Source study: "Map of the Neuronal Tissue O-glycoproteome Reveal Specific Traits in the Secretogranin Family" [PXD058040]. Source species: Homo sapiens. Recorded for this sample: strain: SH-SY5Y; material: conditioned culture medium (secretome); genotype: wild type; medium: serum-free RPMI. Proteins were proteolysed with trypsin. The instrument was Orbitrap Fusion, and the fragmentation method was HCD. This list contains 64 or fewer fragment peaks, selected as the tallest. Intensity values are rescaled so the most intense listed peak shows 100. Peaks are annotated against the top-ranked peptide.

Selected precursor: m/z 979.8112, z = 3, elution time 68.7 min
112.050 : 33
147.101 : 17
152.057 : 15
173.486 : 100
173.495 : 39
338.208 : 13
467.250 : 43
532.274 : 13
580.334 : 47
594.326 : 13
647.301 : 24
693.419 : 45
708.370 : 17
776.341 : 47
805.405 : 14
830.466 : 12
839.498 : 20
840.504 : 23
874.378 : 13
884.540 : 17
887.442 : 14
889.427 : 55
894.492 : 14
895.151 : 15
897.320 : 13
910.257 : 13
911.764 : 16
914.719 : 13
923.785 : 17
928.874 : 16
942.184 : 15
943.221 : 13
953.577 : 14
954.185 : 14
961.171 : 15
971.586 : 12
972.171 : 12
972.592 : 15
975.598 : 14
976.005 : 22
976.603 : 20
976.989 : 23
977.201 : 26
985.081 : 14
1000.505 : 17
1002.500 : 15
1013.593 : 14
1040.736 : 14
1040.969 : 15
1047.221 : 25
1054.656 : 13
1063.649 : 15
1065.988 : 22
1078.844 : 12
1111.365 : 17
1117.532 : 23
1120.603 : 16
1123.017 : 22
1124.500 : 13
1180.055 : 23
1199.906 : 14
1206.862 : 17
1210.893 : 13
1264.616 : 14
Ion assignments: 532.274 y(4)+, 647.301 y(5)+, 776.341 y(6)+, 889.427 y(7)+, 1002.500 y(8)+, 1117.532 y(9)+, 1264.616 y(10)+, 1065.988 y(18)++, 1123.017 y(19)++, 338.208 b(3)+, 467.250 b(4)+, 580.334 b(5)+, 693.419 b(6)+, 894.492 b(8)+
Plausible peptides:
* [Gln->pyro-Glu]-QILEILNSTGVEYETFDILEDEEVR: 99%
PTMs: cyclisation to pyroglutamate on the N-terminus | Molecular formula: C130H201N29O48 | Explained intensity: 30% | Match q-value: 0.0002 | Source protein: Glutaredoxin-3 (GLRX3, O76003) | Location: 266-290 | Taxon: Homo sapiens | Neutral mass: 2936.412 Da | Stretches of unproven order: Q1-L3, T9-T15, E22-R25